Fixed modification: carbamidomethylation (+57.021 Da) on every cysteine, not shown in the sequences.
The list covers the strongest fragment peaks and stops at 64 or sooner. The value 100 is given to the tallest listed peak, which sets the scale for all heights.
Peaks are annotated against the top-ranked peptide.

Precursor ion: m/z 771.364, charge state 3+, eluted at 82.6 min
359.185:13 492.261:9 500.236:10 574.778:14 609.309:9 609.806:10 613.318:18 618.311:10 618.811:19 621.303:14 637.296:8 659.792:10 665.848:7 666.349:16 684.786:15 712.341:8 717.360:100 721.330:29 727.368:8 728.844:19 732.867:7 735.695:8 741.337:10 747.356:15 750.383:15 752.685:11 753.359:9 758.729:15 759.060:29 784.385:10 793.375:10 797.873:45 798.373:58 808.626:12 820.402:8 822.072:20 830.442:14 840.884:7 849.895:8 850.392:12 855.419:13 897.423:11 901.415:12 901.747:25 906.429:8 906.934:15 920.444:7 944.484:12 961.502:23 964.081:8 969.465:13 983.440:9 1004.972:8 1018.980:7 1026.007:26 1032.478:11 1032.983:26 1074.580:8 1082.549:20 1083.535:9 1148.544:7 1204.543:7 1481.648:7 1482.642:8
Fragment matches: {"359.185": "y6^2", "500.236": "b5", "613.318": "b6", "717.360": "y6", "727.368": "b7", "728.844": "y12^2", "747.356": "y20^3", "784.385": "b8", "830.442": "y7", "840.884": "y15-H2O^2", "849.895": "y15^2", "850.392": "y15^2 isotope", "855.419": "b9", "897.423": "y16-H2O^2", "906.429": "y16^2", "906.934": "y16^2 isotope", "944.484": "y8", "1204.543": "b12", "1481.648": "b14", "1482.642": "b14 isotope"}
Possible peptides:
1) AAEDIINGASFDYNLPCIAEK at M+1 - 0.65
2) AAEDIINGASFDYN(deam)LPCIAEK - 0.10
3) something unlisted - 0.25
The 1 Da shift has two readings: isotope or deamidation.
Observed mass: 2311.070 Da (M+1 peak)

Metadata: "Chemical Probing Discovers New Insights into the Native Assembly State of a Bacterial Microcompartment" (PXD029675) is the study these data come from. The biological material was derived from Salmonella enterica subsp. enterica serovar Typhimurium str. LT2. Sample conditions: strain: LT2; treatment: DSSO cross-linker. The sample was digested using trypsin. Mass spectrometer Orbitrap Fusion Lumos, fragmentation CID.